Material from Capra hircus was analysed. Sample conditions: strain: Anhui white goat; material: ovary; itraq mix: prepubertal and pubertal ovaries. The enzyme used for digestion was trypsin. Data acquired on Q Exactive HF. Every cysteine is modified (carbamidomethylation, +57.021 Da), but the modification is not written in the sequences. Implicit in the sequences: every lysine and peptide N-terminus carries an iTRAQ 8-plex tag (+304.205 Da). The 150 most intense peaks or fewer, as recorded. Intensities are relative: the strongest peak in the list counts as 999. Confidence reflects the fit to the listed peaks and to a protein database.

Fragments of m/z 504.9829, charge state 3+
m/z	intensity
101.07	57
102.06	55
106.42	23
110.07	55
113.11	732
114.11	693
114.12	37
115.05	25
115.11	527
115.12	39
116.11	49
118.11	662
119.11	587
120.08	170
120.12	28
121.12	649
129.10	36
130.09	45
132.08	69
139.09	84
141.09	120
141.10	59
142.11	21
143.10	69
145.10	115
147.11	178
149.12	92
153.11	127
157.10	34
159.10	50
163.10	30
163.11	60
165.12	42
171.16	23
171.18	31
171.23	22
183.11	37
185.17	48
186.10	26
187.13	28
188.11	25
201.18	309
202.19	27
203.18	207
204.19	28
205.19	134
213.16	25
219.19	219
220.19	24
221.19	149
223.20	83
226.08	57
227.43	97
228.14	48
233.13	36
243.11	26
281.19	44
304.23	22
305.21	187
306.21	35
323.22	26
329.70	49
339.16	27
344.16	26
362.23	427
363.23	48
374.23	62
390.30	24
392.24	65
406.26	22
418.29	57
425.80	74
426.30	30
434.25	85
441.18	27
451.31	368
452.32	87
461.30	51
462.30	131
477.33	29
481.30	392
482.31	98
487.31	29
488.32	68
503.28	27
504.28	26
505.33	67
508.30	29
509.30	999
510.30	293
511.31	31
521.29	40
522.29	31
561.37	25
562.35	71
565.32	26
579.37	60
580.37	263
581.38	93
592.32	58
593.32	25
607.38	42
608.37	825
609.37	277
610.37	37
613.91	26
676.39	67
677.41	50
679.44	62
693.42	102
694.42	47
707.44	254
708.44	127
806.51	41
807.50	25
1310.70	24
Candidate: GFVVINQK
Confidence in the match: 0.99
Calculated mass: 1511.9285 Da
Share of listed intensity explained: 68%
Bond coverage: 7 of 7
Order not fixed by the main ion series: none
Fragment ions: 451.31 = y1, 579.37 = y2, 693.42 = y3, 806.51 = y4, 362.23 = b1, 509.30 = b2, 608.37 = b3, 707.44 = b4, 561.37 = y2-H2O, 562.35 = y2-NH3, 676.39 = y3-NH3, 481.30 = a2, 580.37 = a3, 679.44 = a4, 185.17 = int. VI-CO, 213.16 = int. VI, 228.14 = int. IN, 243.11 = int. NQ, 101.07 = immonium Q, 305.21 = cleaved tag, 113.11 = tag reporter, 114.11 = tag reporter, 114.12 = tag reporter, 115.11 = tag reporter, 115.12 = tag reporter, 116.11 = tag reporter, 118.11 = tag reporter, 119.11 = tag reporter, 120.12 = tag reporter, 121.12 = tag reporter, 306.21 = cleaved tag iso1, 363.23 = b1 iso1, 452.32 = y1 iso1, 482.31 = a2 iso1, 510.30 = b2 iso1, 511.31 = b2 iso2, 581.38 = a3 iso1, 609.37 = b3 iso1, 610.37 = b3 iso2, 694.42 = y3 iso1, 708.44 = b4 iso1